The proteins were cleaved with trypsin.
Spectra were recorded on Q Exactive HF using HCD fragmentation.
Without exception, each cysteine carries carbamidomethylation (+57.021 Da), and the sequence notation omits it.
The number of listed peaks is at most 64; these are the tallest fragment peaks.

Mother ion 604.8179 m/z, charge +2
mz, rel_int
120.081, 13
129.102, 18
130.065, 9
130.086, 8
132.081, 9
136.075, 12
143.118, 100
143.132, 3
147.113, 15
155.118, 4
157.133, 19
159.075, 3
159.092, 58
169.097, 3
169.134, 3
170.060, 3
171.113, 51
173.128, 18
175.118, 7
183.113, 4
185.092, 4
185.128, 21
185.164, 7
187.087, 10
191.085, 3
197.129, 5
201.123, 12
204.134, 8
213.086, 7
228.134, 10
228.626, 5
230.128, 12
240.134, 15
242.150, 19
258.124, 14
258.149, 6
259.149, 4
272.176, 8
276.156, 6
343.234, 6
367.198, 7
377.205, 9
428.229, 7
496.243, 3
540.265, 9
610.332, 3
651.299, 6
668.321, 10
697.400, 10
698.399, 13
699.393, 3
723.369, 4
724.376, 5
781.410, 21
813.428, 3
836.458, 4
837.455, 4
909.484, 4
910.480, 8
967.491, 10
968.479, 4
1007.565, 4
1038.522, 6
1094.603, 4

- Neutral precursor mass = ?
  1207.621 Da, where the mass equals 2 times (m/z − 1.00728).

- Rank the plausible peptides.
  GLAWIQYTEK (0.99)

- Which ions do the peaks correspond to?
  129.102 is y1-H2O, 130.086 is y1-NH3, 136.075 is immonium Y, 143.118 is a2, 147.113 is y1, 157.133 is LA-CO internal, 159.092 is immonium W, 171.113 is b2, 185.128 is LA internal, 230.128 is AW-CO internal, 242.150 is b3, 258.124 is AW internal, 258.149 is y2-H2O, 276.156 is y2, 377.205 is y3, 428.229 is b4, 540.265 is y4, 651.299 is y5-NH3, 668.321 is y5, 781.410 is y6, 967.491 is y7, 1038.522 is y8

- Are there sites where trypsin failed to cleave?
  No.